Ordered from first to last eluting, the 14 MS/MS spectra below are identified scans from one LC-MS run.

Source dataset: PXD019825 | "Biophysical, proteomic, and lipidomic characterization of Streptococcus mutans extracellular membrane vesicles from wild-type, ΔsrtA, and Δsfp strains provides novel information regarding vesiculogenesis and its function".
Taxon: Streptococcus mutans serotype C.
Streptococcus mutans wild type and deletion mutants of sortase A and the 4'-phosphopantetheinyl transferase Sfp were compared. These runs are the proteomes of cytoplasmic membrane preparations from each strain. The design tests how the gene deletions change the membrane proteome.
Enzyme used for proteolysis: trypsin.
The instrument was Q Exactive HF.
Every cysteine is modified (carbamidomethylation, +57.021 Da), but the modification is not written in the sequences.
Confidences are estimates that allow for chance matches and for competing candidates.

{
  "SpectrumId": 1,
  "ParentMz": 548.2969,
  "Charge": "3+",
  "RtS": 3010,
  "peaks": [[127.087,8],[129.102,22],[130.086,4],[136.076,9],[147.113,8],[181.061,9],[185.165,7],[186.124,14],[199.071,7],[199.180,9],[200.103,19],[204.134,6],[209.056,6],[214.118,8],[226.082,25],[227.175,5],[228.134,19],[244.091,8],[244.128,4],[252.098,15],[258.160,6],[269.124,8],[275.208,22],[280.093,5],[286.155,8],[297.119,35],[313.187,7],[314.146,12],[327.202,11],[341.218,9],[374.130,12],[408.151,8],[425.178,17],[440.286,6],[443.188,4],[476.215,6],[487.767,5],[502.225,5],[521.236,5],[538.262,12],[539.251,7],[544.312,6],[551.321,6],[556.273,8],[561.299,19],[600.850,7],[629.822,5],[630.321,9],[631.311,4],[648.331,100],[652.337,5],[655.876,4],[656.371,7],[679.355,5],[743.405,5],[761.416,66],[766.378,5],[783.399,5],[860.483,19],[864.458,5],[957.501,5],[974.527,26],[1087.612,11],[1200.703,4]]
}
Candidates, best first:
1) ENAQLLNVISGNDKK (0.99)
Mods: none
Bond coverage: 10 of 14
Protein: Glutamyl-tRNA(Gln) amidotransferase subunit A (gatA, Q8DSG5)
Position in protein: 220-234
Residues the ladder does not order: E1-N2, A3-Q4, G11-D13
Fragment matches: 129.102 y1-H2O; 130.086 y1-NH3; 147.113 y1; 186.124 int NV-CO; 199.180 int LL-CO; 200.103 int AQ; 214.118 int NV; 226.082 b2-H2O; 227.175 int LL; 228.134 int LN; 244.091 b2; 244.128 y4-NH3^2+; 275.208 y2; 297.119 b3-H2O; 313.187 int AQL; 314.146 int NAQ; 327.202 int LNV; 341.218 int LLN; 374.130 int SGND; 425.178 b4-H2O; 440.286 int LLNV; 443.188 b4; 487.767 y9^2+; 538.262 b5-H2O; 539.251 b5-NH3; 544.312 y10^2+; 556.273 b5; 561.299 y5; 600.850 y11^2+; 630.321 y6-H2O; 631.311 y6-NH3; 648.331 y6; 655.876 y12-H2O^2+; 656.371 y12-NH3^2+; 743.405 y7-H2O; 761.416 y7; 766.378 b7-NH3; 783.399 b7; 860.483 y8; 864.458 b8-H2O; 957.501 y9-NH3; 974.527 y9; 1087.612 y10; 1200.703 y11

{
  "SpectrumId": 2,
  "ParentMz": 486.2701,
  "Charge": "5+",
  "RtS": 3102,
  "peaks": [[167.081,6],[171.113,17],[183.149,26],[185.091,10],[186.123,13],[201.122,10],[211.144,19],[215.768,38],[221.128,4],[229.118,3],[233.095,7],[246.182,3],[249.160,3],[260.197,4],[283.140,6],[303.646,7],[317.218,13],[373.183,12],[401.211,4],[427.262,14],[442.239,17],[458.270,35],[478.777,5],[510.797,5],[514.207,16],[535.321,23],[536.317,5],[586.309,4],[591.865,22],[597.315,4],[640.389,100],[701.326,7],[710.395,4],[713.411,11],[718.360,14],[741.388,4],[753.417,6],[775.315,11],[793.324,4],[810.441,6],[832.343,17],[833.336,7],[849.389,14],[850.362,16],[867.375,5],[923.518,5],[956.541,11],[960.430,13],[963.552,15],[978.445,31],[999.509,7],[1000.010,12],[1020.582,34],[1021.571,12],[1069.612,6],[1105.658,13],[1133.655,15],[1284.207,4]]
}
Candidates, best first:
1) AVEMDRFNGKPLISRPVAEGIK (0.90)
Mods: none
Bond coverage: 9 of 21
Residues the ladder does not order: A1-V2, E3-F7, N8-K10, S14-R15, P16-E19, I21-K22
Fragment matches: 171.113 b2; 260.197 y2; 317.218 y3; 427.262 y12^3+; 478.777 y9^2+; 535.321 y10^2+; 591.865 y11^2+; 640.389 y12^2+; 713.411 y7; 849.389 b7; 956.541 y9

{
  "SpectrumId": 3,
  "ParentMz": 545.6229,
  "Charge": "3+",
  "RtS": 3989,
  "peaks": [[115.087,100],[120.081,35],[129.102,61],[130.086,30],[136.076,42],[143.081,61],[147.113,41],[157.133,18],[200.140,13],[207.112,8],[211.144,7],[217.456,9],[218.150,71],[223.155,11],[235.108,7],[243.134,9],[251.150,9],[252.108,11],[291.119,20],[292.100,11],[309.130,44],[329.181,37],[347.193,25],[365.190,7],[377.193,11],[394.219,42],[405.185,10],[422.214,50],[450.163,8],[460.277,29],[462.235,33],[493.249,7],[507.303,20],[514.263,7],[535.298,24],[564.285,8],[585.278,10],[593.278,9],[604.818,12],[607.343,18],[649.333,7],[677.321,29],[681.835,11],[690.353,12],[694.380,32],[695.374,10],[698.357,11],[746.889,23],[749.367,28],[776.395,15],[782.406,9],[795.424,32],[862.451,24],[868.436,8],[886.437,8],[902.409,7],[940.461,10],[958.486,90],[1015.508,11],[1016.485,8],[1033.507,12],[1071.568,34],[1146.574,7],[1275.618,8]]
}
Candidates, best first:
1) AALGNHIYTSFLEAK (0.99)
Mods: none
Bond coverage: 13 of 14
Protein: Glutamine synthetase (glnA, A0AAX1K149)
Position in protein: 411-425
Residues the ladder does not order: G4-N5
Fragment matches: 115.087 a2; 120.081 Imm-F; 129.102 y1-H2O; 130.086 y1-NH3; 136.076 Imm-Y; 143.081 b2; 147.113 y1; 200.140 y2-H2O; 207.112 int SF-CO; 218.150 y2; 223.155 int HI-CO; 235.108 int SF; 243.134 int LE; 251.150 int HI; 252.108 int NH; 309.130 int GNH; 329.181 y3-H2O; 347.193 y3; 365.190 int NHI; 422.214 int LGNH; 460.277 y4; 462.235 b9-H2O^2+; 564.285 b6; 604.818 y10^2+; 607.343 y5; 681.835 y12-NH3^2+; 690.353 y12^2+; 694.380 y6; 746.889 y13^2+; 782.406 y14^2+; 795.424 y7; 958.486 y8; 1071.568 y9

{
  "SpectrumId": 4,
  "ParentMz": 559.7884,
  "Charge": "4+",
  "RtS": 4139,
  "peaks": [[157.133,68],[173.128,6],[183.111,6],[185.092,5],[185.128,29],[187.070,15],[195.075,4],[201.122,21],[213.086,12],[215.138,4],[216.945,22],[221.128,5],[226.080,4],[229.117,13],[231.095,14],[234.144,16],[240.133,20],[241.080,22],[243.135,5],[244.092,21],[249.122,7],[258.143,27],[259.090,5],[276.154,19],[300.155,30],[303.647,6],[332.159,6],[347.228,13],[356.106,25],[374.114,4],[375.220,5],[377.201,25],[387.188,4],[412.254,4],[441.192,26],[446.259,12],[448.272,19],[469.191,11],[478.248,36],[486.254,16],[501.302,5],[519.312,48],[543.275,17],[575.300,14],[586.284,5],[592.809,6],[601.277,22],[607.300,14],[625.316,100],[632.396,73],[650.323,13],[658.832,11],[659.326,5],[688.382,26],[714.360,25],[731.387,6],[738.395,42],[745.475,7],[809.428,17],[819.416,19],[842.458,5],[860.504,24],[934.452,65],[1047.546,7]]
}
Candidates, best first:
1) KEEVDLKNEVDQAIFTTEK (0.99)
Mods: none
Bond coverage: 15 of 18
Protein: Chaperone protein DnaK (dnaK, O06942)
Position in protein: 500-518
Residues the ladder does not order: K1-E2, N8-E9, E18-K19
Fragment matches: 185.092 b3-H2O^2+; 240.133 b2-H2O; 258.143 b2; 276.154 y2; 377.201 y3; 387.188 b3; 478.248 y4; 486.254 b4; 543.275 b9^2+; 592.809 b10^2+; 601.277 b5; 607.300 y5-H2O; 625.316 y5; 650.323 b11^2+; 714.360 b6; 738.395 y6; 809.428 y7; 842.458 b7
Looks chimeric with: ALDMLEAVEK (2+), giving 185.128 b2; 300.155 b3; 375.220 y3; 446.259 y4; 575.300 y5; 688.382 y6; 934.452 y8

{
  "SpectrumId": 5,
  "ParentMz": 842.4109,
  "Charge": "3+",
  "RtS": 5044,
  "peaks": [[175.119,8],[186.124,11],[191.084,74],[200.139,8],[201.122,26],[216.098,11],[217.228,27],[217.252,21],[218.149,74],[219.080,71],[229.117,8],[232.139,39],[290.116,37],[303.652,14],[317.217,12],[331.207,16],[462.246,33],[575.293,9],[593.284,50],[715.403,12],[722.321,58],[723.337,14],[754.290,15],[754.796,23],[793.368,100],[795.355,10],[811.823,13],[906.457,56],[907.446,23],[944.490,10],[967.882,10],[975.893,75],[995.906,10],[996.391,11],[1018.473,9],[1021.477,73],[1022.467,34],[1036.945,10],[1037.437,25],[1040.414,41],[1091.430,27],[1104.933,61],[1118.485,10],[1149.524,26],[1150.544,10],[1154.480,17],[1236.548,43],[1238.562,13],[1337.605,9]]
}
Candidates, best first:
1) GKSIETVEVSGTTSQDLAEMMVGR (0.99)
Mods: none
Bond coverage: 14 of 23
Protein: ABC transporter ATP-binding protein (IGS65_002670, A0AAX1K4I4)
Position in protein: 217-240
Residues the ladder does not order: G1-K2, S3-V7, E8-T12
Fragment matches: 175.119 y1; 186.124 b2; 232.139 y2; 331.207 y3; 462.246 y4; 593.284 y5; 715.403 b7; 722.321 y6; 793.368 y7; 906.457 y8; 1021.477 y9; 1149.524 y10; 1236.548 y11; 1337.605 y12

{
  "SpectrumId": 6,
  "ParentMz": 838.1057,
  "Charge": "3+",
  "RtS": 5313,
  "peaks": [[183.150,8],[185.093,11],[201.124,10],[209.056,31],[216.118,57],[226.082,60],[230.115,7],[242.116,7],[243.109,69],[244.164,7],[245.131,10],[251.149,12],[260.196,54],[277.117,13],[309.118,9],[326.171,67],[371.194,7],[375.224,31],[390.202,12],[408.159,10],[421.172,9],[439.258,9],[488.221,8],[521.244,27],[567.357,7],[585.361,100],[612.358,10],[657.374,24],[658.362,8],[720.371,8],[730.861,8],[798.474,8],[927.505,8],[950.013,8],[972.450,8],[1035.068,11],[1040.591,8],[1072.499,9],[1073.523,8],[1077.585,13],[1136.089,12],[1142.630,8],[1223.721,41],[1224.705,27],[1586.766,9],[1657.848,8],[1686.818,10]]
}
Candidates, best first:
1) NQTTGLLQTYNHTLENVPIDIK (0.90)
Mods: none
Bond coverage: 7 of 21
Protein: YbbR-like domain-containing protein (IGS65_001510, A0AAX1K364)
Position in protein: 36-57
Residues the ladder does not order: N1-Q2, T3-T13, N16-V17, P18-I19, I21-K22
Fragment matches: 226.082 b2-NH3; 243.109 b2; 260.196 y2; 326.171 int PID; 375.224 y3; 439.258 int PIDI; 567.357 y5-H2O; 585.361 y5; 798.474 y7; 927.505 y8; 1040.591 y9

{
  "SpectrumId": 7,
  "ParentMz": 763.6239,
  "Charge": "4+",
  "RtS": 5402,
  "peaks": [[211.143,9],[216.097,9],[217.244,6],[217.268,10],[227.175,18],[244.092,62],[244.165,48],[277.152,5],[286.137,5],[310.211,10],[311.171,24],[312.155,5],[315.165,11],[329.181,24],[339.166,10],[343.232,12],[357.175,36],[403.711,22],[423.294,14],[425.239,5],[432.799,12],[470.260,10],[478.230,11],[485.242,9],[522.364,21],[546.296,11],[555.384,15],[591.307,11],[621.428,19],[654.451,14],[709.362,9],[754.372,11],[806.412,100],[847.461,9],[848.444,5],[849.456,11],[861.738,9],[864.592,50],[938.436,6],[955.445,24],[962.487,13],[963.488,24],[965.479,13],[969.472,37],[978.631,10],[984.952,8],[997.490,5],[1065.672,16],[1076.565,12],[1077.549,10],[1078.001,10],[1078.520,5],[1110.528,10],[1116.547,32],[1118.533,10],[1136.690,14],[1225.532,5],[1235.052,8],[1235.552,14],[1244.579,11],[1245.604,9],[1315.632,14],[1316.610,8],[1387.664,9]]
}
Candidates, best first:
1) GDAIIITDVGQHQMWAAQFYPYKNER (0.90)
Mods: none
Bond coverage: 11 of 25
Protein: Acetolactate synthase (IGS65_006660, A0AAX1K113)
Position in protein: 385-410
Residues the ladder does not order: G1-A3, T7-Q11, H12-A16, A17-Q18, K23-R26
Fragment matches: 216.097 a3; 244.092 b3; 329.181 a4; 339.166 b4-H2O; 357.175 b4; 403.711 y6^2+; 470.260 b5; 485.242 y7^2+; 546.296 y4; 709.362 y5; 806.412 y6; 969.472 y7; 984.952 y15^2+; 1116.547 y8; 1118.533 y18-NH3^2+; 1235.052 y20^2+; 1235.552 y20^2+ 13C; 1244.579 b22-H2O^2+; 1315.632 y10

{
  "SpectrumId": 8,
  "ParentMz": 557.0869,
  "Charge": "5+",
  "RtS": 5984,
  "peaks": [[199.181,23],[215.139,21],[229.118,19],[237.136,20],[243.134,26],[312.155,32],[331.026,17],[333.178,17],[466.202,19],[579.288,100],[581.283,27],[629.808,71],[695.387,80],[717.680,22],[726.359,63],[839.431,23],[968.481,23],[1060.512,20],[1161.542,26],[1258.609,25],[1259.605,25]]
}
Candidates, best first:
1) VHDNIFLELDTLLPTGEEFHKGEK (0.90)
Mods: none
Bond coverage: 10 of 23
Protein: Uncharacterized protein (SMU_605, Q8DV94)
Position in protein: 102-125
Residues the ladder does not order: V1-H2, D3-N4, L9-L13, G16-K21, G22-K24
Fragment matches: 215.139 int TL; 229.118 int LD; 237.136 b2; 243.134 int LE; 333.178 y3; 466.202 b4; 579.288 b5; 581.283 y10^2+; 629.808 y11^2+; 726.359 b6; 839.431 b7; 968.481 b8; 1060.512 y9; 1161.542 y10; 1258.609 y11; 1259.605 y11 13C

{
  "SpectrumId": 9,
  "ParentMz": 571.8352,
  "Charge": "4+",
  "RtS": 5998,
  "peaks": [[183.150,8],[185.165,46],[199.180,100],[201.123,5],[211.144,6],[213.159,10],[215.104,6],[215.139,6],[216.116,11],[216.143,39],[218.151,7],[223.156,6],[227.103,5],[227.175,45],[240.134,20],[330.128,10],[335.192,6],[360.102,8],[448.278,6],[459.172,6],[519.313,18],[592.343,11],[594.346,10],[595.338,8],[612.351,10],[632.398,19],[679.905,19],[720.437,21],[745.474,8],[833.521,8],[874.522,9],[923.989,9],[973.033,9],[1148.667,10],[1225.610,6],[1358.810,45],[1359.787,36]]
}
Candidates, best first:
1) ILIVDDEKPISDIIKFNLAK (0.90)
Mods: none
Bond coverage: 9 of 19
Protein: Transcriptional regulatory protein WalR (covR, Q93MY4)
Position in protein: 4-23
Residues the ladder does not order: V4-K8, P9-I10, D12-I13, F16-L18, A19-K20
Fragment matches: 183.150 int PI-CO; 185.165 int IV-CO; 199.180 a2; 201.123 y2-NH3; 211.144 int PI; 213.159 int IV; 215.104 int VD; 218.151 y2; 227.175 b2; 330.128 int VDD; 360.102 int DDE; 459.172 int VDDE; 592.343 y5; 612.351 b11^2+; 679.905 y12^2+; 720.437 y6; 833.521 y7; 973.033 y17^2+; 1148.667 y10; 1358.810 y12
Looks chimeric with: HIITFPEEILALSTK (3+), giving 335.192 y3; 448.278 y4; 519.313 y5; 632.398 y6; 874.522 y8

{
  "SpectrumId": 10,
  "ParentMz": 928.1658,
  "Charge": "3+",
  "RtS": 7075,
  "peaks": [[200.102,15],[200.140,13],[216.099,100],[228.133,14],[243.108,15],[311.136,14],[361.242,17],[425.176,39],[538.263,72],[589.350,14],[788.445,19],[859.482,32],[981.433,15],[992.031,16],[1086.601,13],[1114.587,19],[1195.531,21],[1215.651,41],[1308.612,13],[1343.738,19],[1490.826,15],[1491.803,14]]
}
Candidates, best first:
1) QAGANIFVAGSYLFKENLAAQVETLK (0.90)
Mods: none
Bond coverage: 10 of 25
Protein: Ribulose-phosphate 3-epimerase (rpe, A0AAX1K1K1)
Position in protein: 189-214
Residues the ladder does not order: Q1-A2, G3-I6, F7-L13, N17-L18, A20-Q21, V22-E23, T24-K26
Fragment matches: 200.102 b2; 200.140 int NI-CO; 228.133 int NI; 243.108 int GAN; 311.136 b4-NH3; 361.242 y3; 425.176 b5-NH3; 538.263 b6-NH3; 589.350 y5; 788.445 y7; 859.482 y8; 1086.601 y10; 1114.587 y20^2+; 1215.651 y11; 1343.738 y12; 1490.826 y13

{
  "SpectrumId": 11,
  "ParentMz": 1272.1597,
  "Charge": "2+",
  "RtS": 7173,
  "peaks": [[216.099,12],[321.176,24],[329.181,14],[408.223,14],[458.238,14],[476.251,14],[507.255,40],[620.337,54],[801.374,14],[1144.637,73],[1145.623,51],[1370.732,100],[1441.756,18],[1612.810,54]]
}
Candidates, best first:
1) FLNTLDNIGNAPEPNLTVLWSSK (0.90)
Mods: none
Bond coverage: 8 of 22
Protein: Formate acetyltransferase (pfl, Q59934)
Position in protein: 351-373
Residues the ladder does not order: F1-T4, L5-I8, G9-N10, P12-E13, P14-V18, S21-K23
Fragment matches: 216.099 int NT; 321.176 y3; 329.181 int LNT; 458.238 b4-H2O; 476.251 b4; 507.255 y4; 620.337 y5; 801.374 b7-NH3; 1144.637 y10; 1370.732 y12; 1441.756 y13; 1612.810 y15

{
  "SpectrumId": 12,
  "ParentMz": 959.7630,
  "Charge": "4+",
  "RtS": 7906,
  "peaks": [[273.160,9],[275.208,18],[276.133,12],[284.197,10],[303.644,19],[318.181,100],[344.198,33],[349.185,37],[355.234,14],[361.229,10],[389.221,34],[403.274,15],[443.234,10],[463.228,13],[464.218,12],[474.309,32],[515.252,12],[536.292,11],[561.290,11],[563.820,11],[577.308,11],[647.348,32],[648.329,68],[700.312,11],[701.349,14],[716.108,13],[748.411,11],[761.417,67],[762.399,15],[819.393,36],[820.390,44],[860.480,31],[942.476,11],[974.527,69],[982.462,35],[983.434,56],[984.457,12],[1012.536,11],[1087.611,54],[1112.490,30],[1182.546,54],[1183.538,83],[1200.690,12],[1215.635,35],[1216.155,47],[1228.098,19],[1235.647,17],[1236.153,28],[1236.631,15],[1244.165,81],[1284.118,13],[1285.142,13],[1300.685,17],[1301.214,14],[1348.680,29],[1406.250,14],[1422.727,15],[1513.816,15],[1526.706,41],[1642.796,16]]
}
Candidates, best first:
1) FGLIAFGSSLDQIGPFSQTVKENAQLLNVISGNDKK (0.90)
Mods: none
Bond coverage: 13 of 35
Protein: Glutamyl-tRNA(Gln) amidotransferase subunit A (gatA, Q8DSG5)
Position in protein: 199-234
Residues the ladder does not order: F1-L3, I4-Q12, P15-E22, N23-Q25, G32-D34
Fragment matches: 275.208 y2; 276.133 int AFG; 284.197 int GLI; 318.181 b3; 355.234 int QLL; 561.290 y5; 648.329 y6; 748.411 y14-H2O^2+; 761.417 y7; 860.480 y8; 974.527 y9; 1087.611 y10; 1200.690 y11; 1215.635 y22^2+; 1235.647 y23-NH3^2+; 1236.153 y23-NH3^2+ 13C; 1236.631 b12; 1244.165 y23^2+; 1300.685 y24^2+; 1422.727 b27-H2O^2+; 1513.816 y14

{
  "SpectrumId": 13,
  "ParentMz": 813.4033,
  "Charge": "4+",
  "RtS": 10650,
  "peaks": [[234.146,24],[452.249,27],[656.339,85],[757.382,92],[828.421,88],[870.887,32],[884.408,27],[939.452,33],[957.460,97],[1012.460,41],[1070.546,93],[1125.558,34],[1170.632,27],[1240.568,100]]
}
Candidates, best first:
1) VSAERDPEQIDWAADGVEIVLEATGFFASK (0.90)
Mods: none
Bond coverage: 12 of 29
Protein: Glyceraldehyde-3-phosphate dehydrogenase (gapC, Q8DVV3)
Position in protein: 74-103
Residues the ladder does not order: V1-E8, W12-G16, V17-V20, G25-F26, F27-A28, S29-K30
Fragment matches: 234.146 y2; 452.249 y4; 656.339 y6; 757.382 y7; 828.421 y8; 870.887 b16^2+; 884.408 b8; 939.452 y9-H2O; 957.460 y9; 1012.460 b9; 1070.546 y10; 1125.558 b10; 1240.568 b11

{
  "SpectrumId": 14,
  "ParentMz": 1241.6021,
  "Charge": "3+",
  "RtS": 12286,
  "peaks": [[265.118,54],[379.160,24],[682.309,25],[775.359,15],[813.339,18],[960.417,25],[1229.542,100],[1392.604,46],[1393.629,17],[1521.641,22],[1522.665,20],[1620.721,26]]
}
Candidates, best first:
1) TYNVSVEIDEALLSEVLNLVEYPTAFMGSFDEK (0.90)
Mods: none
Bond coverage: 9 of 32
Protein: Glycine--tRNA ligase beta subunit (glyS, Q8CWY5)
Position in protein: 232-264
Residues the ladder does not order: T1-Y2, V4-L19, P23-A25, G28-K33
Fragment matches: 265.118 b2; 379.160 b3; 682.309 y6; 775.359 b7-H2O; 813.339 y7; 960.417 y8; 1229.542 y11; 1392.604 y12; 1521.641 y13; 1620.721 y14